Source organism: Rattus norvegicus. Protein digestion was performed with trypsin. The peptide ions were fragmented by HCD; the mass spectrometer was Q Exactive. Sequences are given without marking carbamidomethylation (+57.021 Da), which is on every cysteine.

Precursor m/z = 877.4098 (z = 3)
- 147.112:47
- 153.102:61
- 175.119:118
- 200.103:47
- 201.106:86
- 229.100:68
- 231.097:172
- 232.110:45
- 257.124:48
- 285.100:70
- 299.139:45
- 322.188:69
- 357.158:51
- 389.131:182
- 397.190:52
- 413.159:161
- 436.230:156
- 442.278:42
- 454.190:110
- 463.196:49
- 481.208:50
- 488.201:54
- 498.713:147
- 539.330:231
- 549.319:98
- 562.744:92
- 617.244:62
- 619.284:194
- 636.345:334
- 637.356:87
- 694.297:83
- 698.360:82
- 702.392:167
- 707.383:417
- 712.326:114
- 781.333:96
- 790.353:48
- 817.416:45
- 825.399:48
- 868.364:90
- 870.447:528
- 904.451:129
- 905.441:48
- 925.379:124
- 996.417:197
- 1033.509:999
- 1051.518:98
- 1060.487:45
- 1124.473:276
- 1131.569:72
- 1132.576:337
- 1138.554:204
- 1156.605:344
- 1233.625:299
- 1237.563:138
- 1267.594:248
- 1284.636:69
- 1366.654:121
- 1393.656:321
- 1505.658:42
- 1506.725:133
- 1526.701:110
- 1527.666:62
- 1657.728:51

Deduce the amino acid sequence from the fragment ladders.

Precursor at m/z 877.4098 and 3+, hence neutral mass 2629.208 Da.

We read the y series from the C-terminus, starting from water plus a proton (19.018):
y1 175.119: +156.101 = R
y2 322.188: +147.069 = F
y3 436.230: +114.042 = N
y4 549.319: +113.089 = L/I
y5 636.345: +87.026 = S
y6 707.383: +71.038 = A
y7 870.447: +163.064 = Y
y8 1033.509: +163.062 = Y
y9 1132.576: +99.067 = V
y10 1233.625: +101.049 = T
y11 1393.656: +160.031 = C(+57.02)
y12 1506.725: +113.069 = L/I
Delta mass, final y ion to intact peptide (MH+): 1123.49 = unidentified residues

b ions: N-terminus first, starting mass one proton (1.007):
b2 285.100: +284.093 = a gap consistent with H + M(+15.99)
b3 413.159: +128.059 = Q
b(n) 694.297: +281.138 = unidentified residues
b(n) 781.333: +87.036 = S
b(n) 868.364: +87.031 = S
b(n) 925.379: +57.015 = G
b(n) 996.417: +71.038 = A
b(n) 1124.473: +128.056 = Q
b(n) 1237.563: +113.090 = L/I

Putting the steps together: (284.093 Da)Q(281.138 Da)SSGAQLCTVYYASLNFR. This is not a full sequence. L stands for leucine or isoleucine, which have the same mass.

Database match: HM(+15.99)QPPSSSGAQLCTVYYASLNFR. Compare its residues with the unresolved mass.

284.093 Da is HM(+15.99), whose residues add up to 284.094.
281.138 Da is PPS, whose residues add up to 281.138.
Total: 2629.205 Da calculated, 2629.208 Da from the precursor.

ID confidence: very high, 99%
Labelled peaks: y(1) 175.119 | int AQ 200.103 | int GAQ 257.124 | b(2) 285.100 | y(2) 322.188 | b(3) 413.159 | y(3) 436.230 | b(9)-H2O++ 454.190 | b(9)++ 463.196 | b(10)++ 498.713 | y(4) 549.319 | b(11)++ 562.744 | b(12)++ 619.284 | y(5) 636.345 | b(6) 694.297 | y(6) 707.383 | b(7) 781.333 | b(15)-H2O++ 790.353 | b(8) 868.364 | y(7) 870.447 | b(9) 925.379 | b(10) 996.417 | y(8) 1033.509 | b(11)-CH4SO 1060.487 | b(11) 1124.473 | y(9) 1132.576 | y(10) 1233.625 | b(12) 1237.563 | y(11) 1393.656 | y(12) 1506.725